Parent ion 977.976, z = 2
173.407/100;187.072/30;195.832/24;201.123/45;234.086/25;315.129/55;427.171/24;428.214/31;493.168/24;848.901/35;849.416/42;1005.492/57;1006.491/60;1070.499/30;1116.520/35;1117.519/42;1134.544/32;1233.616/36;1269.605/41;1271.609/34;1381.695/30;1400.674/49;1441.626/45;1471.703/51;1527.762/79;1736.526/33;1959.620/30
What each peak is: [(187.072, "b2+"), (315.129, "b3+"), (428.214, "b4+"), (1005.492, "y11+"), (1006.491, "y11+ isotope"), (1116.520, "y12-H2O+"), (1117.519, "y12-NH3+"), (1134.544, "y12+"), (1233.616, "y13+"), (1527.762, "y15+")]
Putative IDs: {"DAQIFFVQ(+0.98)GGGDAVETATK": 0.75}

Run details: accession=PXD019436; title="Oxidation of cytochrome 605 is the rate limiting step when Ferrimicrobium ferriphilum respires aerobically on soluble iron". Derived from Ferrimicrobium acidiphilum DSM 19497. Sample conditions: strain: DSM 19497; material: cells. Protease used: trypsin. Note that the data were acquired on Orbitrap Fusion with HCD fragmentation.